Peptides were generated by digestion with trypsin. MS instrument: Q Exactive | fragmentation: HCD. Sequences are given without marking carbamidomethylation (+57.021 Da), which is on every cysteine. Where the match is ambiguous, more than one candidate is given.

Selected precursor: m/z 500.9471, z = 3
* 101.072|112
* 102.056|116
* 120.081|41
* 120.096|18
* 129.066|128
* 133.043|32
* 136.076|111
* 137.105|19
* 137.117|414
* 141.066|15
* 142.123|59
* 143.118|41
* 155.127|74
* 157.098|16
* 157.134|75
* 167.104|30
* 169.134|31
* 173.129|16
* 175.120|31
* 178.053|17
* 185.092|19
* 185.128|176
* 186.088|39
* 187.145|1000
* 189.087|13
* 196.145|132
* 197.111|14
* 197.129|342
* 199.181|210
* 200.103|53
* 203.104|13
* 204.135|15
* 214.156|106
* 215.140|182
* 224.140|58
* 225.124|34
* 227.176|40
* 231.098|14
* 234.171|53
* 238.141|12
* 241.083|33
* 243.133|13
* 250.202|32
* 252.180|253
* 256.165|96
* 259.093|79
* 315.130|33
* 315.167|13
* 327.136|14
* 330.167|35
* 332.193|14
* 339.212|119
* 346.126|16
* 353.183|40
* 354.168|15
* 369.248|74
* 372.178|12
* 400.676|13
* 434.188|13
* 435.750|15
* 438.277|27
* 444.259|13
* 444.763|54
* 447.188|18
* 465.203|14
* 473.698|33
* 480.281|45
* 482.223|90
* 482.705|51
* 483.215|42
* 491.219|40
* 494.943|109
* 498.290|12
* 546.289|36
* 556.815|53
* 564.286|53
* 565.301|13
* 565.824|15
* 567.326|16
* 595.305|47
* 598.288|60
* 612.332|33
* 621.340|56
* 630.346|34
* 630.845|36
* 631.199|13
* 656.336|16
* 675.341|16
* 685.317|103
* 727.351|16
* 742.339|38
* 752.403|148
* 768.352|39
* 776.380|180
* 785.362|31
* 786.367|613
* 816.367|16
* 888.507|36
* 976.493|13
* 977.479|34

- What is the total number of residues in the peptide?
  It contains 13 residues.

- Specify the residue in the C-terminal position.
  Lysine (K)

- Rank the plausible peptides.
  {"QIEELK[Label:13C(6)15N(2)]GQEVSPK[Label:13C(6)15N(2)]": 0.99}

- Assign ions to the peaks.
  a(1)	101.072
Imm-E	102.056
y(1)-H2O	137.117
y(1)	155.127
a(2)	214.156
b(2)-H2O	224.140
b(2)-NH3	225.124
y(2)-H2O	234.171
y(2)	252.180
internal GQE	315.130
y(3)	339.212
b(3)-H2O	353.183
b(3)-NH3	354.168
internal IEE	372.178
y(4)	438.277
y(8)++	444.763
b(4)-H2O	482.223
b(4)-NH3	483.215
parent-H2O+++	494.943
y(10)-H2O++	556.815
y(10)++	565.824
y(5)	567.326
b(5)-H2O	595.305
y(11)-H2O++	621.340
y(11)++	630.346
y(11)++ M+1	630.845
y(7)	752.403
y(8)	888.507

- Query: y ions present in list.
  y1, y2, y3, y4, y5, y7, y8, y10 and y11.